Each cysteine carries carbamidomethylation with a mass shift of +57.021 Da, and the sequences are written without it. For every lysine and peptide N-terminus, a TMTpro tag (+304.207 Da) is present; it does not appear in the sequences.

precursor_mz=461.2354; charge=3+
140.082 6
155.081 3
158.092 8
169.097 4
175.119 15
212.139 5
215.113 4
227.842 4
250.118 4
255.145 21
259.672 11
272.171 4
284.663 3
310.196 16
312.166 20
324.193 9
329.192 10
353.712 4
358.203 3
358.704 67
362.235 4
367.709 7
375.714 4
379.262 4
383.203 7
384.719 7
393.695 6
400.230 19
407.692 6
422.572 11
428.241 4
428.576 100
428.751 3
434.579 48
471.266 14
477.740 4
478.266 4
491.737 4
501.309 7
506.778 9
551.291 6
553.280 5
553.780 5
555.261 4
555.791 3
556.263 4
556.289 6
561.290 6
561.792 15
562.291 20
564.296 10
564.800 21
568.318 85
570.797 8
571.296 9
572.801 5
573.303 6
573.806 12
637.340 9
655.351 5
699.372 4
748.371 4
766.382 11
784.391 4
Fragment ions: 428.576 is precursor-H3PO4^3+, 568.318 is y6, 358.704 is b4-H3PO4^2+, 255.145 is y2-NH3, 312.166 is y3-NH3, 400.230 is y4, 175.119 is y1, 471.266 is y5, 259.672 is b2^2+, 766.382 is y8-H3PO4, 329.192 is y3, 506.778 is b8-H3PO4^2+, 324.193 is b3^2+, 637.340 is y7-H3PO4, 158.092 is y1-NH3, 383.203 is y4-NH3, 501.309 is b2-NH3, 551.291 is y6-NH3, 407.692 is b4^2+, 272.171 is y2, 169.097 is internal PA, 362.235 is b1, 491.737 is b6^2+, 478.266 is b7-H3PO4^2+, 155.081 is internal GP, 284.663 is y6^2+
Candidate: GRES(ph)PAAGPR
Match confidence: 0.99
Formula: C48[13C]7H94N17[15N]2O20P
Backbone bonds with an ion: 9 of 9
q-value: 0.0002
Species: Homo sapiens

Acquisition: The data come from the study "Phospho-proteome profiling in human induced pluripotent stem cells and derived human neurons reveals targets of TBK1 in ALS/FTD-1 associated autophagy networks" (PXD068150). The biological source of the sample is Homo sapiens. Experimental condition: method: TMTpro 18-plex, Orbitrap HCD MS2. Proteolysis was carried out with trypsin. Fragmentation used: HCD.